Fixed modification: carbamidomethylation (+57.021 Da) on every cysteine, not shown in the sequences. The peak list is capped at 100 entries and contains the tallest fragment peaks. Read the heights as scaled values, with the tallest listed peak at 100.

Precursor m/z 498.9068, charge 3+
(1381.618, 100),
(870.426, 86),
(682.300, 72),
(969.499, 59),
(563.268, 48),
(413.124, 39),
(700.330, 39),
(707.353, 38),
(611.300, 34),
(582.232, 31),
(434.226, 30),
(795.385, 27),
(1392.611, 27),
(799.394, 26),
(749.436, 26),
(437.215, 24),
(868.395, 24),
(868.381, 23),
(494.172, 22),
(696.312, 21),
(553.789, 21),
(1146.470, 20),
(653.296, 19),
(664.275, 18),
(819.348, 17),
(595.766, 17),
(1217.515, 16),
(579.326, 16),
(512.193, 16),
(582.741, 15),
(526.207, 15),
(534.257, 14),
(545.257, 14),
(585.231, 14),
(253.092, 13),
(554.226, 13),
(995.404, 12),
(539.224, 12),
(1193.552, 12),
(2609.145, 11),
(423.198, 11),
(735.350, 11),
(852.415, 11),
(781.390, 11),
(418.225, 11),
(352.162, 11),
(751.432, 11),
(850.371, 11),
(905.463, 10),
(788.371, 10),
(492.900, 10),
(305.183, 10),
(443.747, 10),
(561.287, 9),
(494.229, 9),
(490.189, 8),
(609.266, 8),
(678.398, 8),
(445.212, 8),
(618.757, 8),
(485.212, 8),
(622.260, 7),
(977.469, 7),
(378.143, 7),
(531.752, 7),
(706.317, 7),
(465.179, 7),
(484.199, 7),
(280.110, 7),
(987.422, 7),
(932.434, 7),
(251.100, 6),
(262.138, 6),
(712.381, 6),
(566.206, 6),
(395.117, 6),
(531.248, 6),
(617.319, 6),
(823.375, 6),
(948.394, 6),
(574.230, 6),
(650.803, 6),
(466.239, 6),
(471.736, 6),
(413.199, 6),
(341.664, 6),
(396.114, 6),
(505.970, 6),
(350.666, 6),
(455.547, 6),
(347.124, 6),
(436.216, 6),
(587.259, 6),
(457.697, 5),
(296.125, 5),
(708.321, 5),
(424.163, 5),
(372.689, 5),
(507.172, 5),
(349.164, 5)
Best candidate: ICDHVAVHEESAK
Reliability: secure, 99%
Chemical formula: C62H99N19O22S | Error: +3.5 ppm | Bonds covered: 10 of 12 | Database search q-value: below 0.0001 | Measured neutral mass: 1493.699 Da | Order taken from the database: S11-K13
Fragment matches:
253.092 int(DH)
305.183 y(3)
341.664 y(6)-H2O++
350.666 y(6)++
352.162 int(DHV)
413.124 int(CDH)
423.198 int(DHVA)
434.226 y(4)
437.215 int(AVHE)
492.900 parent-H2O+++
512.193 int(CDHV)
526.207 b(4)
531.248 b(9)++
531.752 b(9)++ iso1
545.257 y(5)-H2O
553.789 y(10)++
563.268 y(5)
595.766 b(10)++
611.300 y(11)++
682.300 y(12)-H2O++
696.312 b(6)
700.330 y(6)
781.390 y(7)-H2O
795.385 b(7)
799.394 y(7)
852.415 y(8)-H2O
870.426 y(8)
932.434 b(8)
969.499 y(9)
1381.618 y(12)

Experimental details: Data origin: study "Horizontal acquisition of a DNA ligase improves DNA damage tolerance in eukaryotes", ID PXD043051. Species of origin: Adineta vaga. Conditions of this sample: material: whole animal soluble protein extract. The proteins were cleaved with trypsin. Note that the instrument was timsTOF Pro.